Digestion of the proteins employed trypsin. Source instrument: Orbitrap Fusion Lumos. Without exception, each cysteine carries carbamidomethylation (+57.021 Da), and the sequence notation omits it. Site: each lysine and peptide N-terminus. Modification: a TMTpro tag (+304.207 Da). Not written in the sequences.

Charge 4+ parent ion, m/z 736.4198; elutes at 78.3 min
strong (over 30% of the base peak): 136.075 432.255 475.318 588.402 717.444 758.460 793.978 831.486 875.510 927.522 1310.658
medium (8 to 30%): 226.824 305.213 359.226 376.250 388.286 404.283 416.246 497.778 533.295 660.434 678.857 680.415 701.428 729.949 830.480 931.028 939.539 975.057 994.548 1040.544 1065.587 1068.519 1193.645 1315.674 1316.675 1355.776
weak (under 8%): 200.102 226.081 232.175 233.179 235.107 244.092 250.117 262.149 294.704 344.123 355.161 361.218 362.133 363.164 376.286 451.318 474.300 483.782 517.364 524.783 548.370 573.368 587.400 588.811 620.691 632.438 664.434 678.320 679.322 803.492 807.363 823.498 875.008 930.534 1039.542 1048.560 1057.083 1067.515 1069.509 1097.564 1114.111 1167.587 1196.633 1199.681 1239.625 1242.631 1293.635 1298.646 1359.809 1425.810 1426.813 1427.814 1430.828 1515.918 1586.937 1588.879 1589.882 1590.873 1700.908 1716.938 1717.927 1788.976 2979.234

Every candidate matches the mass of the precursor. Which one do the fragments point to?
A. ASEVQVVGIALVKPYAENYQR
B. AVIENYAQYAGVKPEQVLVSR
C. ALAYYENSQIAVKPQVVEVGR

Answer: B

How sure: 0.99
Peak assignments: 262.149: y2; 361.218: y3; 474.300: y4; 573.368: y5; 701.428: y6; 927.522: y8; 680.415: y9^2; 729.949: y10^2; 1515.918: y11; 758.460: y11^2; 1586.937: y12; 793.978: y12^2; 875.510: y13^2; 939.539: y14^2; 975.057: y15^2; 376.250: b1; 475.318: b2; 588.402: b3; 717.444: b4; 831.486: b5; 994.548: b6; 1065.587: b7; 1193.645: b8; 930.534: y14-18^2; 931.028: y14-17^2; 1048.560: b7-17; 803.492: a5; 200.102: internal AQ; 226.081: internal EN-18; 235.107: internal YA; 244.092: internal EN; 355.161: internal PEQ; 363.164: internal YAQ; 660.434: internal AGVK; 136.075: imm(Y); 305.213: whole tag